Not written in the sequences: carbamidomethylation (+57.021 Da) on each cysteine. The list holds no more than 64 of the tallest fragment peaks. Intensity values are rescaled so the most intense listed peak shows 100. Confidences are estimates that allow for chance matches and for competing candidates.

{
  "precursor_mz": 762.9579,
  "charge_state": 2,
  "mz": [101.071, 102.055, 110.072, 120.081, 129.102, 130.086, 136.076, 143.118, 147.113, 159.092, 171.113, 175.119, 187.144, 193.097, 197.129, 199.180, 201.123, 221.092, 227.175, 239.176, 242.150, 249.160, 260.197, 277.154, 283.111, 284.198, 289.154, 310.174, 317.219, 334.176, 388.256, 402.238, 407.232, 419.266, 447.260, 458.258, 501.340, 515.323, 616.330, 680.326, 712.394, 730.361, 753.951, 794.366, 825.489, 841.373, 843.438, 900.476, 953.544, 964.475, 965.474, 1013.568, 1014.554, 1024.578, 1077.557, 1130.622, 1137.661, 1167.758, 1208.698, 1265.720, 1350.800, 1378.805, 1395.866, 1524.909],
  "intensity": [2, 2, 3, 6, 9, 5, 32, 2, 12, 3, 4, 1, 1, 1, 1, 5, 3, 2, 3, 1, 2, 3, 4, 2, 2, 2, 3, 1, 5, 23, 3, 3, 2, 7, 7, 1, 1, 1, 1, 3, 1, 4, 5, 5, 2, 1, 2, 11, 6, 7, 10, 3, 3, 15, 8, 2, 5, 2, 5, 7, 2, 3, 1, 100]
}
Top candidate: EVERVVIQALAGLK, 0.99
Elemental formula: C68H121N19O20
Mass error: -1.5 ppm
Cleavages seen: 10 of 13
Source protein: Creatine kinase S-type, mitochondrial (ckmt2a, A0A2R9YJH5)
Location: 186-199
Measured neutral mass: 1523.901 Da
Stretches of unproven order: V2-E3, R4-V6
Interpreted peaks:
101.07: Q immonium
102.06: a1
129.10: y1-H2O
130.09: y1-NH3
147.11: y1
201.12: a2
242.15: int. LAG
260.20: y2
317.22: y3
388.26: y4
501.34: y5
712.39: b6
753.95: precursor-H2O 2+
825.49: b7
953.54: b8
1024.58: b9
1137.66: b10
1167.76: y11
1208.70: b11
1265.72: b12
1378.81: b13
1395.87: y13
1524.91: precursor

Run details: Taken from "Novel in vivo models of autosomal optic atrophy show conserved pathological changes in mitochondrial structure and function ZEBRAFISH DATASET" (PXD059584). Taxonomy: Danio rerio. Experimental condition: material: larval heads. Peptides were generated by digestion with trypsin. Analysis was carried out on Q Exactive. Processing: isotope clusters collapsed and converted to charge 1; other peaks left as measured.